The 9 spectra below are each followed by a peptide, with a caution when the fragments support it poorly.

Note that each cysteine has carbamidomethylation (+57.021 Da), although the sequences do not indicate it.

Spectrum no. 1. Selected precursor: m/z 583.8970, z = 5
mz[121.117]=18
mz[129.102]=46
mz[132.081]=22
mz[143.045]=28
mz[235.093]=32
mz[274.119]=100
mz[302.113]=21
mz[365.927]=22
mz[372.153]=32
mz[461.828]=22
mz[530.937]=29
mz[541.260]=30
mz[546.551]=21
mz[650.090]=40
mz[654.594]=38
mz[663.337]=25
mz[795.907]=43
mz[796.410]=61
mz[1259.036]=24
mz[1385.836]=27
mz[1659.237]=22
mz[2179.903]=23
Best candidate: DWQAKEGLFIHPGELLPHQHPIHSE [60%]; or other [40%]
Fragment assignments:
ion	m/z
y2	235.093
a2	274.119
b2	302.113
y3	372.153
y14+++	530.937
y9++	541.260
b11++	663.337
y14++	795.907
y14++ isotope	796.410

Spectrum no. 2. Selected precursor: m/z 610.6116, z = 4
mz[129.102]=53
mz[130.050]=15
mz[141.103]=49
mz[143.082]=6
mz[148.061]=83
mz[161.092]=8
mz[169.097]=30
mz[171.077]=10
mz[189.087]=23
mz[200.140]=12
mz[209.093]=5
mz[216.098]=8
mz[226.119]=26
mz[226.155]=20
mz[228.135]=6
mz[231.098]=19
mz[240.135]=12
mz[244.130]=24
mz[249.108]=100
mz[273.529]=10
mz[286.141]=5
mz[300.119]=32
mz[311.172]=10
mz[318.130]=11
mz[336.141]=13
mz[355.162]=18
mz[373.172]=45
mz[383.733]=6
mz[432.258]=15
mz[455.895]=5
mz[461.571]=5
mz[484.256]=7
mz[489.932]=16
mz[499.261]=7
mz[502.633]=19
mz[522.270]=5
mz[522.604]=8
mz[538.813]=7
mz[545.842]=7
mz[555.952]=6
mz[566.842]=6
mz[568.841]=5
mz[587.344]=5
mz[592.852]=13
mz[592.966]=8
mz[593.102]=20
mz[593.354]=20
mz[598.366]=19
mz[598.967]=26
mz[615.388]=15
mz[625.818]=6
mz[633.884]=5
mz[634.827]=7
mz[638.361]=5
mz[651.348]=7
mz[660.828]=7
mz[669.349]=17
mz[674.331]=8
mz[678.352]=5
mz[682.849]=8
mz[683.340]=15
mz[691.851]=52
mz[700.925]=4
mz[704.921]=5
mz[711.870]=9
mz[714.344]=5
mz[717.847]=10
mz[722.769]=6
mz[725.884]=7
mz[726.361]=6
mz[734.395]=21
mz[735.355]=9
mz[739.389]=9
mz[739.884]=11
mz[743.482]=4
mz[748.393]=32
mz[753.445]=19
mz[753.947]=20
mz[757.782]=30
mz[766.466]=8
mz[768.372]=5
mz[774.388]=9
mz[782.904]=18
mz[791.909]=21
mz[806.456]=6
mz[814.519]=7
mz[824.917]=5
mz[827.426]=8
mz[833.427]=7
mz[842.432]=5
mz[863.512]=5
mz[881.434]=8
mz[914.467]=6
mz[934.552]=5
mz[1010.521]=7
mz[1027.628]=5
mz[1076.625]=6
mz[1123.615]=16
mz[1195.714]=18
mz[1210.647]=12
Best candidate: APPQAKAAAKPAAAPAGGVAKPKVGKS [90%]
Intensity explained: 22% | Taxon: Trichoplusia ni | Specificity: one end was not made by the enzyme
Fragment assignments:
ion	m/z
a2	141.103
b2	169.097
y17+++	502.633
b13++	587.344
y26++++	592.852
y26++++ isotope	593.102
y26++++ 2nd isotope	593.354
y13++	598.366
y6	615.388
y14++	633.884
y16++	704.921
y7	743.482
y17++	753.445
y17++ isotope	753.947
y25+++	757.782
b9	806.456
y8	814.519
b10	934.552
y11	1027.628
y13	1195.714

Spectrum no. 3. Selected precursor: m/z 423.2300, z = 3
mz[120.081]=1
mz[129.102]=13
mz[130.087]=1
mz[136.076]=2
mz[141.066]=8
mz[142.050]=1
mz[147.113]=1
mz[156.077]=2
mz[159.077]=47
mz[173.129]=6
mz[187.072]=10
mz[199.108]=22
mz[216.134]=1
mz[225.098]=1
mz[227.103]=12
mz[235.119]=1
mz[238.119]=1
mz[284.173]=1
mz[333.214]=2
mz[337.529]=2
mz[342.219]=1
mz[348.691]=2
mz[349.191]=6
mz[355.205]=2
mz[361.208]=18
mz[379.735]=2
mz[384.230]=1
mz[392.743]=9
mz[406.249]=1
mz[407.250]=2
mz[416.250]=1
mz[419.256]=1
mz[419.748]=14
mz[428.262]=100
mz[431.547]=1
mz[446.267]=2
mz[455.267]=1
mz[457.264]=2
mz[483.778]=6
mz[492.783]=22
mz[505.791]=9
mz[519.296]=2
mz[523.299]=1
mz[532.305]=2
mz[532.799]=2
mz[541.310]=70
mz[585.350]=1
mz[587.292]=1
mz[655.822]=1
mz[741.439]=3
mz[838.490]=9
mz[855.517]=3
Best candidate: DAPEPGVRVRTA [90%]
Intensity explained: 79% | Specificity: one end was not made by the enzyme
Fragment assignments:
ion	m/z
a2	159.077
b2	187.072
internal-PE-CO	199.108
internal-PE	227.103
y6-H2O++	342.219
y10+++	361.208
y7++	379.735
y8-H2O++	419.256
y8-NH3++	419.748
y8++	428.262
y9-H2O++	483.778
y9++	492.783
y10-H2O++	532.305
y10-NH3++	532.799
y10++	541.310
y5-NH3	585.350
y7-NH3	741.439
y8-NH3	838.490
y8	855.517

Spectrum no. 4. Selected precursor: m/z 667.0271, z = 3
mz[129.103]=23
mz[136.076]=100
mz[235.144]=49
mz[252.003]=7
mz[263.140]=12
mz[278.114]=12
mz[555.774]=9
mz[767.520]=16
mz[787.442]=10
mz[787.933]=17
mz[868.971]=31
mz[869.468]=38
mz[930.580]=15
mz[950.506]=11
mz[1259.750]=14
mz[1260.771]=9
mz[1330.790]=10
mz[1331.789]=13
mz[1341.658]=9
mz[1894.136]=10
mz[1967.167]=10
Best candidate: VYYNEASGGKYVPRAILV [90%]
Intensity explained: 78% | Specificity: one end was not made by the enzyme
Fragment assignments:
ion	m/z
imm Y	136.076
a2	235.144
b2	263.140
internal-YN	278.114
y7	767.520
y15++	787.442
y16++	868.971
y16++ isotope	869.468
y8	930.580
y17++	950.506
y12	1259.750
y13	1330.790
y13 isotope	1331.789

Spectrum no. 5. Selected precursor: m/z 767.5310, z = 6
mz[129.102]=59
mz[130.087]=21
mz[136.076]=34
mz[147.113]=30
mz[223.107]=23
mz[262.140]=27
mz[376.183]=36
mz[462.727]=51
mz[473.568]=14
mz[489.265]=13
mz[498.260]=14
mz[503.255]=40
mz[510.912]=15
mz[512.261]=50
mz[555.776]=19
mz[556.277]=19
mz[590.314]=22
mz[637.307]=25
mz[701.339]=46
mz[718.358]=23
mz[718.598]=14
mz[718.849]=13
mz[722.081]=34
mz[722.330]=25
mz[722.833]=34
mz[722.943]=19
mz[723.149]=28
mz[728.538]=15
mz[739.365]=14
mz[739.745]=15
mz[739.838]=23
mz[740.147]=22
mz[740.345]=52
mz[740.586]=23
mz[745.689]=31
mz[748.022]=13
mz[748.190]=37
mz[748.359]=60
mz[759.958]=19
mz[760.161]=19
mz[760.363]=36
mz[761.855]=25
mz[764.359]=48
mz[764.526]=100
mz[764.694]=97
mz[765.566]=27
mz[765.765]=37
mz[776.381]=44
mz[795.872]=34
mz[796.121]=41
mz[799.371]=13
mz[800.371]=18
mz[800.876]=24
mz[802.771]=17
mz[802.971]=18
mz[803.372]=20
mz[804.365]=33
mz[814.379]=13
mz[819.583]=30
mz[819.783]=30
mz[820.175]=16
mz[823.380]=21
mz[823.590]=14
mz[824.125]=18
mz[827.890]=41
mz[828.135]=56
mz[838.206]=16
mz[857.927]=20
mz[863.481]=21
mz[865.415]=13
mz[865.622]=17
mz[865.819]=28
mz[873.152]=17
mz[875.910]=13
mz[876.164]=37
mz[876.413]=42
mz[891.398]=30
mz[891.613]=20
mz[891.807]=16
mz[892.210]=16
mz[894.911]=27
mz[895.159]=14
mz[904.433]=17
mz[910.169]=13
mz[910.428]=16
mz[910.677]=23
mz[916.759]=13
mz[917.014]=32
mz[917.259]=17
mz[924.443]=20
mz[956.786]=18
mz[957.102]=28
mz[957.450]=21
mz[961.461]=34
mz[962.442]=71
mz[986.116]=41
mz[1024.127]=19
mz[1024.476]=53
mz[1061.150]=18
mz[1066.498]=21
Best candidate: DCHGRGLKVSYQQIAPHMTRQFQSRCPTCHGQGETINDK with an M+2 precursor [85%]; or other [15%]
Intensity explained: 39% | Taxon: Trichoplusia ni
Fragment assignments:
ion	m/z
y1-H2O	129.102
y1-NH3	130.087
imm Y	136.076
y1	147.113
y2	262.140
y3	376.183
b8++	462.727
y4	489.265
b9-H2O++	503.255
b9++	512.261
b10++	555.776
b10++ isotope	556.277
y5	590.314
b11++	637.307
b12++	701.339
y38^6	748.022
y38^6 isotope	748.190
y38^6 2nd isotope	748.359
prec-NH3^6	764.359
prec-NH3^6 isotope	764.526
prec-NH3^6 2nd isotope	764.694
y7	776.381
y8	904.433
b8	924.443
y9	961.461
y24+++	962.442
y25+++	986.116
y27+++	1066.498

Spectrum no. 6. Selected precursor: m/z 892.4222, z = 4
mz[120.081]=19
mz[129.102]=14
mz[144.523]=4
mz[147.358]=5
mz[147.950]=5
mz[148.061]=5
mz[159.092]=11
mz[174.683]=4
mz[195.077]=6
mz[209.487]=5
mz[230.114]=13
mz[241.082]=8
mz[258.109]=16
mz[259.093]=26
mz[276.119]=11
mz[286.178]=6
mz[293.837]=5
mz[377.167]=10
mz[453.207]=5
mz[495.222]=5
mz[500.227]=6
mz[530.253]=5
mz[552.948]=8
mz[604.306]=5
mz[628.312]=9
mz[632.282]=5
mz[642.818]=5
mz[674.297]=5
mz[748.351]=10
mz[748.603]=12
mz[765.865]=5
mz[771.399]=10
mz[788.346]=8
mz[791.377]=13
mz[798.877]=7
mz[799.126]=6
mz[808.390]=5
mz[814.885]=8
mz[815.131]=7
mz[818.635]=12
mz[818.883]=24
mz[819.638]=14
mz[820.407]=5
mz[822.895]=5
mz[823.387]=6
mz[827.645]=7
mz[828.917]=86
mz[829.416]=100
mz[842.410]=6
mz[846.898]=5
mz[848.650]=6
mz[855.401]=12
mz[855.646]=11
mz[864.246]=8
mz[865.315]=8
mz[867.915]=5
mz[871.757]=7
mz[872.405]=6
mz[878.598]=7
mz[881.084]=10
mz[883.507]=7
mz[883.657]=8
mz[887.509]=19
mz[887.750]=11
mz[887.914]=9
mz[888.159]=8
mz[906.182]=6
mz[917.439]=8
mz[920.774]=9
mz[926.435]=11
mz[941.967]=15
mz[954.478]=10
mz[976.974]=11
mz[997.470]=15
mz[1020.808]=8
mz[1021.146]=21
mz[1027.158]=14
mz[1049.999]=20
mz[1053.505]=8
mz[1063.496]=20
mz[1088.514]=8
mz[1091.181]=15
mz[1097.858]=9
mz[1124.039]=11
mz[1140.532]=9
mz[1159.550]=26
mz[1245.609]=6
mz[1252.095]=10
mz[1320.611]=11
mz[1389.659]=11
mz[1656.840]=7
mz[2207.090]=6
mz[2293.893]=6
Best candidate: DVRHQFRYQPTLDPESEFAWHHPDAQTQE with an M+2 precursor [90%]
Intensity explained: 44% | Taxon: Trichoplusia ni
Fragment assignments:
ion	m/z
imm F	120.081
y1	148.061
imm W	159.092
y2-H2O	258.109
y2-NH3	259.093
y2	276.119
y3	377.167
b13+++	552.948
b15+++	628.312
b12++	771.399
y7	788.346
b13-NH3++	820.407
b13++	828.917
b13++ isotope	829.416
b22+++	926.435
b15++	941.967
b16-NH3++	976.974
b25+++	1020.808
b25+++ isotope	1021.146
b17++	1049.999
b26+++	1063.496
b20++	1252.095
b21++	1320.611
b13	1656.840

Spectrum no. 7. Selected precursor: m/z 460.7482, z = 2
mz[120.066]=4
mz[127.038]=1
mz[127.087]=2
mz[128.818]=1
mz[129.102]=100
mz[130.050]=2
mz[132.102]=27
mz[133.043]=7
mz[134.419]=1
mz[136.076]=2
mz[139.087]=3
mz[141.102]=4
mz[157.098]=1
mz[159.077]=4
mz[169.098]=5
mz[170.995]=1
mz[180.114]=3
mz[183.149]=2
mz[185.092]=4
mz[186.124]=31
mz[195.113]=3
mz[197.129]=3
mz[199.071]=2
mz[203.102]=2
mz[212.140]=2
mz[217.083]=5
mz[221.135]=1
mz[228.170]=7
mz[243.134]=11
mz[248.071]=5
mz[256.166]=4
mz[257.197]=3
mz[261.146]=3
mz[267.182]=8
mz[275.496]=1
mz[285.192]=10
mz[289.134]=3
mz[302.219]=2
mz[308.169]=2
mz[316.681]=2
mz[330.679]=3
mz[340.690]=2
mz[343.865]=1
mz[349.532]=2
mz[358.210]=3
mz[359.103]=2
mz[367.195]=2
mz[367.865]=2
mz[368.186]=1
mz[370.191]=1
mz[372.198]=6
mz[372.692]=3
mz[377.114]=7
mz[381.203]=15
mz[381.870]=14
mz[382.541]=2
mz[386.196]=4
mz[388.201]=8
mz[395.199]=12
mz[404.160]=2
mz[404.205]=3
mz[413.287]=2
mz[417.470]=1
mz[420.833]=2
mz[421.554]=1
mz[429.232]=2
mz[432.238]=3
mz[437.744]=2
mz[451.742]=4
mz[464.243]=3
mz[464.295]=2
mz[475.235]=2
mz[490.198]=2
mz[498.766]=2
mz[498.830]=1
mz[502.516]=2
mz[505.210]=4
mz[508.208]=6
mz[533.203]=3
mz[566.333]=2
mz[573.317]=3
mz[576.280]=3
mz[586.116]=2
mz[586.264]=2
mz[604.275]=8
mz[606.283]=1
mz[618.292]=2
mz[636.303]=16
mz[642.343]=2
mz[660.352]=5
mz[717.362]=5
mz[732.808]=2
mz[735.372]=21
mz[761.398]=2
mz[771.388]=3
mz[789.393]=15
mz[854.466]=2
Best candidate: GKVKCSEL [99%]
Intensity explained: 46% | Taxon: Trichoplusia ni | Specificity: one end was not made by the enzyme
Fragment assignments:
ion	m/z
y1	132.102
imm C(cam)	133.043
b2-NH3	169.098
b2	186.124
y2-H2O	243.134
a3	257.197
y2	261.146
b3-H2O	267.182
b3	285.192
b6++	330.679
internal-CSE-H2O	359.103
y6++	368.186
internal-CSE	377.114
b7-H2O++	386.196
internal-VKC	388.201
b7++	395.199
b4	413.287
y7++	432.238
prec-H2O++	451.742
internal-VKCS	475.235
y4-H2O	490.198
internal-KCSE	505.210
y4	508.208
b5	573.317
y5-H2O	618.292
y5	636.303
b6-H2O	642.343
b6	660.352
y6-H2O	717.362
y6	735.372
a7	761.398
b7-H2O	771.388
b7	789.393

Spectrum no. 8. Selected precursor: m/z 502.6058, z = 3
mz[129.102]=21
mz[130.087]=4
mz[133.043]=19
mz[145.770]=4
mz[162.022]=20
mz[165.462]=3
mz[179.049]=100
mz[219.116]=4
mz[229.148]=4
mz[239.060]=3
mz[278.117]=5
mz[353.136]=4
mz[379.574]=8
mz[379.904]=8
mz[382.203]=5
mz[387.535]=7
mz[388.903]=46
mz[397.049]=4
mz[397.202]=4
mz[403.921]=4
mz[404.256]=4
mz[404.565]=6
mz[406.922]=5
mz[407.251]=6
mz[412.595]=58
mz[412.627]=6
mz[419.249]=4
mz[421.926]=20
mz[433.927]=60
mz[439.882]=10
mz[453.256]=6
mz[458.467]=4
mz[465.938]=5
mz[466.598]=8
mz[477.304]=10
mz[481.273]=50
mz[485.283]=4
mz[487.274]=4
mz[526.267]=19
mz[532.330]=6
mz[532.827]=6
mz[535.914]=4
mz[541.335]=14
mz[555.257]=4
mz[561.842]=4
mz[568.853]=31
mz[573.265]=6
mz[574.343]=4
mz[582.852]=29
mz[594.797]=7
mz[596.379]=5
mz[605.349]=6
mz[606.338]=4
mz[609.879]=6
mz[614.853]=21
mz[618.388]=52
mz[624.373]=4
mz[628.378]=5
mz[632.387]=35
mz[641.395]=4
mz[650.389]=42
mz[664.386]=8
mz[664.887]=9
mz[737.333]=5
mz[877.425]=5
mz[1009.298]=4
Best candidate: TNRLLARKQM[Oxidation]VC [90%]
Intensity explained: 29% | Taxon: Trichoplusia ni | Specificity: one end was not made by the enzyme
Fragment assignments:
ion	m/z
imm C(cam)	133.043
y1	179.049
y2	278.117
b7-H2O++	404.256
b8++	477.304
prec-CH4SO+++	481.273
b4	485.283
b9-H2O++	532.330
b9-H2O++ isotope	532.827
b9++	541.335
b10-NH3++	606.338
b10++	614.853
b11++	664.386
b11++ isotope	664.887

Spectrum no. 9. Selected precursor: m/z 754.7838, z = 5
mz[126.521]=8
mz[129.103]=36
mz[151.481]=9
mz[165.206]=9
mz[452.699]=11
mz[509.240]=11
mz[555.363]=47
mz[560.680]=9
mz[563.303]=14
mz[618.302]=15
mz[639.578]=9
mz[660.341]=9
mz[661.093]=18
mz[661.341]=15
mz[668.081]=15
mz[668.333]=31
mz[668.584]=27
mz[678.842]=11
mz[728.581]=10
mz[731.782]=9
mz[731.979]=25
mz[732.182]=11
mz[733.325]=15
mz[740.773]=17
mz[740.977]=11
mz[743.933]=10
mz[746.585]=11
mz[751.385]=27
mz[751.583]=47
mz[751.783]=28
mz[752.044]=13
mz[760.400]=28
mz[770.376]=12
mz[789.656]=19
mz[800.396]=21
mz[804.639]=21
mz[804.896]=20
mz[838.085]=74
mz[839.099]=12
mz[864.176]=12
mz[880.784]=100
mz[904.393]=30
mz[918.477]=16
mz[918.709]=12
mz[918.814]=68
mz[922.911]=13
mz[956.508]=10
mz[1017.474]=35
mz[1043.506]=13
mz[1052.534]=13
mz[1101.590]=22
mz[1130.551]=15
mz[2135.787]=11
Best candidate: DRAQFN[Deamidated]GNLIKIFSGEYERARSDSATSAEPRIVA [85%]; or other [15%]
Intensity explained: 51% | Taxon: Trichoplusia ni
Fragment assignments:
ion	m/z
b8++	452.699
b9++	509.240
y5	555.363
b5	618.302
y18+++	660.341
y33^5	731.782
y33^5 isotope	731.979
y33^5 2nd isotope	732.182
b6	733.325
prec-NH3^5	751.385
prec-NH3^5 isotope	751.583
prec-NH3^5 2nd isotope	751.783
y22+++	800.396
y23+++	838.085
y24+++	880.784
b8	904.393
y25+++	918.477
b9	1017.474
y11	1101.590
b10	1130.551

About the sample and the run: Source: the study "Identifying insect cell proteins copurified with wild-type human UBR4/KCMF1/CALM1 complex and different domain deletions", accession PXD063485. The material is from Trichoplusia ni. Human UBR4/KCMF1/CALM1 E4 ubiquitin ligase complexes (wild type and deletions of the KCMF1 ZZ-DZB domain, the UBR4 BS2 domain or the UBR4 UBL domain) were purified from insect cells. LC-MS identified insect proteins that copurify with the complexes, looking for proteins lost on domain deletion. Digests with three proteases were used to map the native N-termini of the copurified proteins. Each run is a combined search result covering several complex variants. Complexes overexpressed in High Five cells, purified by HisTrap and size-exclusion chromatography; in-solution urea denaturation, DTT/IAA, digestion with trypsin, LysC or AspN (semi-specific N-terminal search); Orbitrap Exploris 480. Recorded for this sample: strain: High Five cells; material: purified recombinant human UBR4/KCMF1/CALM1 complex with copurified insect proteins; extract: HisTrap affinity and size-exclusion purification. enzyme=Asp-N. The fragmentation method was HCD, and the measurements were made on Orbitrap Exploris 480.